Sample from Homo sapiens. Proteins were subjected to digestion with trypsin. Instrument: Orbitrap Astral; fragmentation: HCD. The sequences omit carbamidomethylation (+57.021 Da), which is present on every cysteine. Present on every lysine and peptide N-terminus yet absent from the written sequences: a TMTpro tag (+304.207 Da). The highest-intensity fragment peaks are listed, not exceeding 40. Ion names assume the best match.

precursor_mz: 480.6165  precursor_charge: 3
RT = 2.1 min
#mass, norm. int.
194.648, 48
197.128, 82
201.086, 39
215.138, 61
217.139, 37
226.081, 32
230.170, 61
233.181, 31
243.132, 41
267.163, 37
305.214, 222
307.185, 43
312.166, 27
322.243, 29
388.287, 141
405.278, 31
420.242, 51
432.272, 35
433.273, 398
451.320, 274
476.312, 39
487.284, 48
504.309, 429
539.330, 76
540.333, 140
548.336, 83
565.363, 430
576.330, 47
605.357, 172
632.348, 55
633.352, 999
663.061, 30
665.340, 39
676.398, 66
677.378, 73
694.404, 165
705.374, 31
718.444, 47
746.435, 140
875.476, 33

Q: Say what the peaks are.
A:
int AE 201.086
int EI-28 215.138
int EI 243.132
tag ion 305.214
a1 405.278
b1 433.273
y1 451.320
a2 476.312
b2-17 487.284
b2 504.309
y2-17 548.336
y2 565.363
a3 605.357
b3 633.352
y3-18 676.398
y3-17 677.378
y3 694.404
a4 718.444
b4 746.435
b5 875.476

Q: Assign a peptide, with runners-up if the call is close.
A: QAEIENK
Conf.: 99%
Close rivals: nothing close

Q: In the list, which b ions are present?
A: b1, b2, b3, b4 and b5.

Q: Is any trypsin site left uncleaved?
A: There are none.